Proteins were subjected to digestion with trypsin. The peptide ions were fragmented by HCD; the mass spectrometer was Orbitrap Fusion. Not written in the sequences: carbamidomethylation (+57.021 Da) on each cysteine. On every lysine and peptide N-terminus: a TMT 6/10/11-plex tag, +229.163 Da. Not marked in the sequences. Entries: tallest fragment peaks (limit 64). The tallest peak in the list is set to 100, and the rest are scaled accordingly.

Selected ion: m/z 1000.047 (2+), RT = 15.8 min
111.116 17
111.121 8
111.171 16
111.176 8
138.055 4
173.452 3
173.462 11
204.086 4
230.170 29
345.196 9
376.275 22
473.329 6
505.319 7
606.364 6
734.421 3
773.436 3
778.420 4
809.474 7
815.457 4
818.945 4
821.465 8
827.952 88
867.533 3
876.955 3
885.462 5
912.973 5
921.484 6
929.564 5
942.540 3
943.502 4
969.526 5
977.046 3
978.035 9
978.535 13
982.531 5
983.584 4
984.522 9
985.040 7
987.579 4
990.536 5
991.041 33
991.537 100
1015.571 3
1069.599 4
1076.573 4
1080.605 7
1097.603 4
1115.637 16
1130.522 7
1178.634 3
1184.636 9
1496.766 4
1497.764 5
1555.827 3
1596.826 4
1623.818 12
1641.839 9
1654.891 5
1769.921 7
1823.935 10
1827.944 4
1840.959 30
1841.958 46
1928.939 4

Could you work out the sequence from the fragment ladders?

The neutral mass of the precursor (m/z 1000.047, 2+) is 1998.079 Da.

The y series goes from the C-terminus, and its starting value is water plus a proton (19.018):
y1 376.275: +357.257 = K(+229.16)
y2 505.319: +129.044 = E
y3 606.364: +101.045 = T
y4 734.421: +128.057 = Q
y5 821.465: +87.044 = S
y6 984.522: +163.057 = Y
y7 1097.603: +113.081 = L/I
y8 1184.636: +87.033 = S
y 1555.827: +371.191 = residues left unassigned
y 1654.891: +99.064 = V
Last y ion to MH+: 344.20 = D with the terminal +229.16

Here is the b series, read from the N-terminus and starting from a proton (1.007):
b1 345.196: +344.189 = D with the terminal +229.16
b 815.457: +470.261 = residues left unassigned
b 1015.571: +200.114 = a mass that would fit L/I + S, or T + V
b 1178.634: +163.063 = Y
b 1623.818: +445.184 = residues left unassigned
Subtract the last b ion from the whole peptide (MH+, less water): 357.26 = K(+229.16)

Result: DV<gap 371.191>SLYSQTEK, incomplete where a mass is shown. Read L as L or I.

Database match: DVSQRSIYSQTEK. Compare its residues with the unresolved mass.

- SQR: calculated 371.192, observed 371.191
Its calculated mass is 1998.079 Da, and the precursor gives 1998.079.

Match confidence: 0.99
Interpreted peaks: 376.275 (y(1)), 505.319 (y(2)), 606.364 (y(3)), 734.421 (y(4)), 821.465 (y(5)), 984.522 (y(6)), 1097.603 (y(7)), 1184.636 (y(8)), 1555.827 (y(11)), 778.420 (y(11)^2), 1654.891 (y(12)), 827.952 (y(12)^2), 345.196 (b(1)), 815.457 (b(5)), 1015.571 (b(7)), 1178.634 (b(8)), 1623.818 (b(12)), 818.945 (y(12)-H2O^2), 885.462 (b(6)-NH3), 987.579 (a(7)), 991.041 (p-H2O^2), 991.537 (p-NH3^2), 230.170 (tag ion)